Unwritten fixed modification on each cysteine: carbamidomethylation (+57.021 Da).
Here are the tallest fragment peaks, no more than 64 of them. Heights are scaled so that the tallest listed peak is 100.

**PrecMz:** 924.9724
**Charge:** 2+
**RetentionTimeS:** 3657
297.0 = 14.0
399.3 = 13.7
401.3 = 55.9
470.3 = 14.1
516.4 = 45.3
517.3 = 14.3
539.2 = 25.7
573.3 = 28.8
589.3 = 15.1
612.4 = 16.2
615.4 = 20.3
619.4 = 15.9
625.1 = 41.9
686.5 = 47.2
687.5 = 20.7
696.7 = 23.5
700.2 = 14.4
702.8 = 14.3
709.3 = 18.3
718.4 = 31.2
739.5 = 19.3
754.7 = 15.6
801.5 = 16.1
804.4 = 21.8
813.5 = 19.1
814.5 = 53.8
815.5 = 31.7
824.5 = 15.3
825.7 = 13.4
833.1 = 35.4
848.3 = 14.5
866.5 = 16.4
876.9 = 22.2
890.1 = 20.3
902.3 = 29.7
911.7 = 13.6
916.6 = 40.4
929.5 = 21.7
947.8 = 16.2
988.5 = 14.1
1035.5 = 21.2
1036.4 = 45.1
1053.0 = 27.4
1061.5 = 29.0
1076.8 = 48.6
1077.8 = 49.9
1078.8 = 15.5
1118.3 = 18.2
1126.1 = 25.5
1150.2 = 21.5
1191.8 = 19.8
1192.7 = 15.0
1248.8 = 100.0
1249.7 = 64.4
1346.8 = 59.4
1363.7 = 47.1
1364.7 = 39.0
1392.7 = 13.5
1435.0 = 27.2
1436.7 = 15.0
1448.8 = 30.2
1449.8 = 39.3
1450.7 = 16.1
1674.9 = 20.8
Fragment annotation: 401.3 [y(3) +LLR] | 516.4 [y(4) +D] | 615.4 [y(5) +V] | 686.5 [y(6) +A] | 814.5 [y(7) +K] | 929.5 [y(8) +D] | 1076.8 [y(9) +F] | 539.2 [y(9)^2+] | 1191.8 [y(10) +D] | 1248.8 [y(11) +G] | 625.1 [y(11)^2+] | 1363.7 [y(12) +D] | 1435.0 [y(13) +A] | 833.1 [y(15)^2+ +TE] | 1035.5 [b(10)] | 1448.8 [b(14)] | 1674.9 [b(16) +LL] | 911.7 [y(8)-H2O] | 573.3 [a(6)] | 517.3 [y(4) isotope] | 687.5 [y(6) isotope] | 815.5 [y(7) isotope] | 1192.7 [y(10) isotope] | 1249.7 [y(11) isotope] | 1364.7 [y(12) isotope]
Match: ALTEADGDFDKAVDLLR 99%
Calculated mass: 1847.9265 Da | Precursor mass error: +2.0 ppm | Share of listed intensity explained: 51% | Cleavages seen: 13 of 16 | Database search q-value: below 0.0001 | Species: Cutibacterium granulosum | Precursor neutral mass: 1847.930 Da | Order taken from the database: A1-L2, T3-E4

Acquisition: The sample was prepared from Cutibacterium granulosum DSM 20700. Proteins were digested with trypsin. Spectra from Orbitrap Fusion Lumos, fragmentation method CID. Fragment masses are of low resolution, good to about 0.5 m/z.